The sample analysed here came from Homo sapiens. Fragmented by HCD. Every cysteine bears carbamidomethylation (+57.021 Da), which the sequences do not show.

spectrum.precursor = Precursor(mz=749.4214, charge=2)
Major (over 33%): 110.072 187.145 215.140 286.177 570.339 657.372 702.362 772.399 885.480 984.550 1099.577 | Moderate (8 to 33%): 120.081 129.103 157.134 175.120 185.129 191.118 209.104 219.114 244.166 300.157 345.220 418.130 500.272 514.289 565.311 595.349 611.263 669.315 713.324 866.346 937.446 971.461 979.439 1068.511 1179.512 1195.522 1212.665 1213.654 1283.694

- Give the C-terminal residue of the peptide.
  Arginine (R)

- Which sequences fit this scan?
  TLAIDVLDSPQAVR - 99%

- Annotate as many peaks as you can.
  y1 175.120
y5 570.339
y6 657.372
y7 772.399
y8 885.480
y9 984.550
y10 1099.577
y11 1212.665
y12 1283.694
b2 215.140
b3 286.177
b5 514.289
b6-H2O 595.349
a2 187.145
int. LA-CO 157.134
int. LA 185.129
int. AID 300.157

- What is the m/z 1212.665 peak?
  What appears at m/z 1212.665 is y11, namely the last 11 residues (IDVLDSPQAVR), charge 1+.

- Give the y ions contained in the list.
  y1, y5, y6, y7, y8, y9, y10, y11 and y12.

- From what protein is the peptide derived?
  Tyrosine 3-monooxygenase (TH, P07101), residues 494 to 507.